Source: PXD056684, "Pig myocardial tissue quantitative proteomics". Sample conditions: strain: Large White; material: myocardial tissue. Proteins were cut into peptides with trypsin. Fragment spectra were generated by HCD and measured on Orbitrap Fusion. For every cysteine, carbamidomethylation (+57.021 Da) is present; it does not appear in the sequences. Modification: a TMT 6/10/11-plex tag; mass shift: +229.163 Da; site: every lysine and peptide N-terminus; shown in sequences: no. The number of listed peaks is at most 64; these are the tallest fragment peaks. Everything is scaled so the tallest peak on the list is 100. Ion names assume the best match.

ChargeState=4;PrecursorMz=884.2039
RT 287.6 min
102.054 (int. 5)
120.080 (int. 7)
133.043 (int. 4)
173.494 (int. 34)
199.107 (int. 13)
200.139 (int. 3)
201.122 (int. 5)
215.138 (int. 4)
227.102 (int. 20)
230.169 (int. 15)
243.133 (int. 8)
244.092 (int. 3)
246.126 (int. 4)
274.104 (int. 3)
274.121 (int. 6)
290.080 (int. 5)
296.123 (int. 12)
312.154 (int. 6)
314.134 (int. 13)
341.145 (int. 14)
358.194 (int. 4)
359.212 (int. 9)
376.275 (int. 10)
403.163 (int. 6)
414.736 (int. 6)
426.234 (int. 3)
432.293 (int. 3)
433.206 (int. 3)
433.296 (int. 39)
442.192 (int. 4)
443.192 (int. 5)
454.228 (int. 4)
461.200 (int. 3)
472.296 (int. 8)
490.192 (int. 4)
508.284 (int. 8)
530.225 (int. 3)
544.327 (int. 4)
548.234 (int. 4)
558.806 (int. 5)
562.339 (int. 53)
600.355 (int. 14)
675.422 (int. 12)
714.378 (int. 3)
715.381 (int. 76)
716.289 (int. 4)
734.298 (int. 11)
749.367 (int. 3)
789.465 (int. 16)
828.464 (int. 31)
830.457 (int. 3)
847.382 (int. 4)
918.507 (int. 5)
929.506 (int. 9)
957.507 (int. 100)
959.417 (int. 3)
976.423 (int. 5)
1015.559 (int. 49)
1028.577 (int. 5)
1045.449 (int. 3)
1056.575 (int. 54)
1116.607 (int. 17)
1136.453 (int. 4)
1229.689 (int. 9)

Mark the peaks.
102.05 is imm. E; 120.08 is imm. F; 133.04 is imm. C(cam); 199.11 is int(TP); 215.14 is int(IT); 227.10 is int(PE); 230.17 is cleaved tag; 243.13 is int(IE); 244.09 is int(QD); 246.13 is int(CI-CO); 274.10 is int(SGE); 274.12 is int(CI); 290.08 is int(EC); 296.12 is int(PES-H2O); 314.13 is int(PES); 341.15 is int(PEN); 359.21 is b1; 376.28 is y1; 403.16 is int(LEC); 433.30 is y2; 442.19 is int(TPEN); 454.23 is int(PENI); 461.20 is int(PESF); 472.30 is b2; 508.28 is y7^2+; 544.33 is y3-H2O; 548.23 is int(PESFS); 558.81 is y8^2+; 562.34 is y3; 600.36 is b3; 675.42 is y4; 715.38 is b4; 789.47 is y5; 828.46 is b5; 918.51 is y6; 929.51 is a6; 957.51 is b6; 1015.56 is y7; 1028.58 is a7; 1056.58 is b7; 1116.61 is y8; 1229.69 is y9

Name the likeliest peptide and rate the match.
ELQDIEVPESFSGELECIITPENIEGK (prob. 0.99)

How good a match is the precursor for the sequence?
Calc. m/z 884.2048, error -1.0 ppm.

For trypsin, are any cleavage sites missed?
No missed sites.

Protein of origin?
Titin (A0A8D0P1X1), residues 2222 to 2248 (shared; other genes: 31).

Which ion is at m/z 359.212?
The ion b1 gives the peak at m/z 359.212; it corresponds to the first residue (E), charge 1+.